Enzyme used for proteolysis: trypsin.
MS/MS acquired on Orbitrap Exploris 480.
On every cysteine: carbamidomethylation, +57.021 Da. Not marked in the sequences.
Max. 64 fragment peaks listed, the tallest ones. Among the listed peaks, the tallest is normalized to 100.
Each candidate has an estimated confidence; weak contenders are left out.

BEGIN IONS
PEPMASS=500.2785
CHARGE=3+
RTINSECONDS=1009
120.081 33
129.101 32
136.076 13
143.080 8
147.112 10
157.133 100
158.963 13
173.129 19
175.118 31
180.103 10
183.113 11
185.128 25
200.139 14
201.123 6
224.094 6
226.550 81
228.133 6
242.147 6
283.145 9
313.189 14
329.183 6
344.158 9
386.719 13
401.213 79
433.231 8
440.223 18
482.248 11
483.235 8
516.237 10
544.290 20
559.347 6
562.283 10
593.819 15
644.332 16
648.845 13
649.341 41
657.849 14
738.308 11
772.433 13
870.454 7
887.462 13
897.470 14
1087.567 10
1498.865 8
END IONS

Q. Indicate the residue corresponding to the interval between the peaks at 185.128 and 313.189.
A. Taking the difference yields 128.061, in agreement with glutamine (Q), residue mass 128.059.

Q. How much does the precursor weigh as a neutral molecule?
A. The value is 1497.814 Da, the product of (m/z − 1.00728) and 3.

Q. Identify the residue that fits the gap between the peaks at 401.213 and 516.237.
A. Observed 115.024, residue mass 115.027, matched to aspartate (D).

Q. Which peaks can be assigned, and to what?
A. y1 +R 175.118, y3 +PE 401.213, y4 +D 516.237, y5 +K 644.332, y6 +K 772.433, y6 2+ 386.719, y7 +D 887.462, y9 +TV 1087.567, y9 2+ 544.290, y10 2+ +V 593.819, y11 2+ +Q 657.849, b2 +AI 185.128, b3 +Q 313.189, y11-H2O 2+ 648.845, y11-NH3 2+ 649.341, a2 157.133, internal-VT-CO 173.129, internal-VT-H2O 183.113, internal-QV-CO 200.139, internal-VT 201.123, internal-QV 228.133, internal-IQ 242.147, internal-QVT 329.183

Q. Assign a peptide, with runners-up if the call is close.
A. AIQVTVDKKDPER (prob. 99%)

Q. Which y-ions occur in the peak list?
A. y1, y3, y4, y5, y6, y7, y9, y10 and y11.

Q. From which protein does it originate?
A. T-complex protein 1 subunit eta (DAEQUDRAFT_662641, A0A165TCB5, Daedalea quercina), residues 143 to 155; the same sequence is also encoded elsewhere (other genes: 1).